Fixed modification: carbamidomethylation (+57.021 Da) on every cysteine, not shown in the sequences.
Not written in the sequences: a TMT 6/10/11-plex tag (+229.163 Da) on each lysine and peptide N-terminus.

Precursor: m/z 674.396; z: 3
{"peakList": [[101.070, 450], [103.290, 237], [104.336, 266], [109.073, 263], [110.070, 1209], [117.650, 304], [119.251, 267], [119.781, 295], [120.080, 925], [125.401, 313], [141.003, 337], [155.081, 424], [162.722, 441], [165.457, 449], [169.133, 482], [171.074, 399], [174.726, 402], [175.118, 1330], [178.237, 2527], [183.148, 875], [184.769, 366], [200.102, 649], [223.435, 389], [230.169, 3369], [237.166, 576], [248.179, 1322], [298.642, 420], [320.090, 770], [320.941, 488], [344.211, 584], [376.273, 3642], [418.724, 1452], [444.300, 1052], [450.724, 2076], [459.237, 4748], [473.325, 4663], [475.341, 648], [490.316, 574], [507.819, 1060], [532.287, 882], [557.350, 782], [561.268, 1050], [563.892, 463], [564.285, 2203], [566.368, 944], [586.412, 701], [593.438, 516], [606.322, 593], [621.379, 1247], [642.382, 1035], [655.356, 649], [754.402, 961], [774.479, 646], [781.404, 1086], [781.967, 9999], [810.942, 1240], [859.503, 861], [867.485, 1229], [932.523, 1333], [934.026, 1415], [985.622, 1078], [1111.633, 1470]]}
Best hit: NDPVVRPLGSENLLLR (confidence 0.99)
Modifications: only the fixed ones | Formula: C86[13C]4H154N25[15N]O26 | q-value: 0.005 | Protein's organism: Felis catus | Observed mass: 2020.166 Da
Fragment annotation:
- y1, 175.118
- y10, 1111.633
- y14²⁺, 781.967
- b1, 344.211
- b2, 459.237
- b4, 655.356
- b12²⁺, 754.402
- b13²⁺, 810.942
- b14²⁺, 867.485
- whole tag, 230.169

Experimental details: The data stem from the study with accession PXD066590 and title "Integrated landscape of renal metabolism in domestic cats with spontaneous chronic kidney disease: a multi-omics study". Organism: Felis catus. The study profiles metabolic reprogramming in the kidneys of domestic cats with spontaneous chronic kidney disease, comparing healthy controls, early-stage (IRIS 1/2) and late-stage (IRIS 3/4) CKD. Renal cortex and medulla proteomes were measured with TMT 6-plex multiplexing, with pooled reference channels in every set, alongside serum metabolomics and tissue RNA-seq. Recorded for this sample: material: kidney cortex. Proteins were digested with trypsin. MS/MS acquired on Orbitrap Fusion Lumos.